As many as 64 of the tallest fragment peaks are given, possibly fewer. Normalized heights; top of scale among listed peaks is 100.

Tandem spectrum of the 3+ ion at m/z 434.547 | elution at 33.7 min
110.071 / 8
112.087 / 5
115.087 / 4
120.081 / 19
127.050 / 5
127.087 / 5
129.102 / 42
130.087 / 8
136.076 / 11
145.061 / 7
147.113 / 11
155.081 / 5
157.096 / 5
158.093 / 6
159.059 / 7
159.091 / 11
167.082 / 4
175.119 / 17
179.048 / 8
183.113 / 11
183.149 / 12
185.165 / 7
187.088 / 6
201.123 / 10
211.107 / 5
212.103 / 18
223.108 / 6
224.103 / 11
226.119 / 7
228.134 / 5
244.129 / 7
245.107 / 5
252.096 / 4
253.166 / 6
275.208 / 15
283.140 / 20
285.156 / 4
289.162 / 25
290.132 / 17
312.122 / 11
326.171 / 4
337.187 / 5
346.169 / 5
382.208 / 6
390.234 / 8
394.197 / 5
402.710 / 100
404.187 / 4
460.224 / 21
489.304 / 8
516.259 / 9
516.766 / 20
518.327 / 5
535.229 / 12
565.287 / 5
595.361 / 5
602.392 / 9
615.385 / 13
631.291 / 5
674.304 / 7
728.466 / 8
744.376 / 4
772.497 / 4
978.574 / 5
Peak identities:
112.087: imm. R-NH3
145.061: a2
158.093: y1-NH3
175.119: y1
252.096: b3-H2O
289.162: y3
326.171: internal PLD
346.169: y6(2+)
394.197: y7-NH3(2+)
402.710: y7(2+)
404.187: y4
460.224: y8(2+)
516.259: internal DIRM
516.766: y9(2+)
535.229: y5
565.287: y10(2+)
674.304: y6-NH3
ID: DGPLDIRMDGGR (secure)
Elemental formula: C52H88N18O19S
Theoretical neutral mass: 1300.6194 Da
Intensity explained: 38%
Neutral mass: 1300.619 Da
Stretches of unproven order: D1-G2

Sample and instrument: The sample: run type: standard. Fragmentation was carried out by HCD. The peptides are synthetic standards.